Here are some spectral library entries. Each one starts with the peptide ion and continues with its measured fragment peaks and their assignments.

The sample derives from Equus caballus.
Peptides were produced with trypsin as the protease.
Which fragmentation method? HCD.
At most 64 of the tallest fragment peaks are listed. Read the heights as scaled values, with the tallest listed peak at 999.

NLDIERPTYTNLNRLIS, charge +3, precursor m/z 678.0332
141.102 133
147.113 217
155.118 249
159.092 101
169.097 39
173.128 40
175.119 93
183.113 280
183.149 73
197.129 96
199.180 137 LI-CO internal
200.139 999 a2
201.123 202 y2-H2O
207.114 56
211.108 136 b2-NH3
215.139 119
227.176 74 LI internal
228.134 260 b2
229.118 78 LD internal
269.124 75
343.159 91 b3
360.235 38
514.263 81 DIER internal
602.362 99 y5
679.860 69
685.397 38
686.396 38
715.445 75 y6
715.888 89 y12-NH3 2+
723.386 99 b6-H2O
724.399 104 y12 2+
737.380 200
757.430 107
775.382 74
778.945 41
779.924 41 y13-H2O 2+
787.424 71
788.923 192 y13 2+
793.921 91
821.428 38 b7-NH3
829.499 126 y7
830.451 40
830.933 38
836.460 131 y14-H2O 2+
842.435 68 b14-NH3 2+
845.471 313 y14 2+
850.455 92
850.954 130 b14 2+
851.443 38
856.457 39
859.971 41
873.459 82
873.972 81
887.463 276
888.452 109
893.981 112 y15-H2O 2+
894.471 173 y15-NH3 2+
902.982 876 y15 2+
930.003 115
930.512 232
944.489 73
964.513 217
1027.579 67
1291.704 193 y11
Certainty: 99%